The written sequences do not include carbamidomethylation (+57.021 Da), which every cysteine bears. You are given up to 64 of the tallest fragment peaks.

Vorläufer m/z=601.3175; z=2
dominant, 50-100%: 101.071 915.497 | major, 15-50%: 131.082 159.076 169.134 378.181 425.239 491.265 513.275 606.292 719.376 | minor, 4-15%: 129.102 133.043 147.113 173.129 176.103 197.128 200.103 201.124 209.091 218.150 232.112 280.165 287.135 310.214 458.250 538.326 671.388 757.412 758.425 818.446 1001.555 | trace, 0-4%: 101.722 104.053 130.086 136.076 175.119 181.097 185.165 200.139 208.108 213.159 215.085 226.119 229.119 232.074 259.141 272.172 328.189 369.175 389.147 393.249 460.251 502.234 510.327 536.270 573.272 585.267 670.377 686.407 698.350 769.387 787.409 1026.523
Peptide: SAQPVLDLCAK
Chance of being right: 0.99
Not ruled out: none close
Theoretical neutral mass: 1200.6173 Da | Mass error: +2.7 ppm | Share of listed intensity explained: 83% | Measured neutral mass: 1200.620 Da | Residues the ladder does not order: S1-A2
Peaks accounted for: 101.07 is immonium Q; 129.10 is y1-H2O; 130.09 is y1-NH3; 131.08 is a2; 133.04 is immonium C(cam); 147.11 is y1; 159.08 is b2; 169.13 is internal PV-CO; 185.17 is internal VL-CO; 197.13 is internal PV; 200.10 is internal AQ; 200.14 is y2-H2O; 201.12 is y2-NH3; 213.16 is internal VL; 218.15 is y2; 226.12 is internal QP; 229.12 is internal LD; 232.07 is internal CA; 259.14 is a3; 287.14 is b3; 310.21 is internal PVL; 328.19 is internal VLD; 378.18 is y3; 389.15 is internal DLC; 425.24 is internal PVLD; 458.25 is y8++; 491.27 is y4; 502.23 is internal LDLC; 513.28 is y9-H2O++; 538.33 is internal PVLDL; 606.29 is y5; 698.35 is internal PVLDLC; 719.38 is y6; 818.45 is y7; 915.50 is y8; 1026.52 is y9-NH3

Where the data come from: The material is from Chlamydomonas reinhardtii. Sample details: strain: 21gr (CC-1690, mt+); genotype: wild type; material: cilia. Proteins were digested with trypsin. MS/MS on Q Exactive HF, fragmentation by HCD.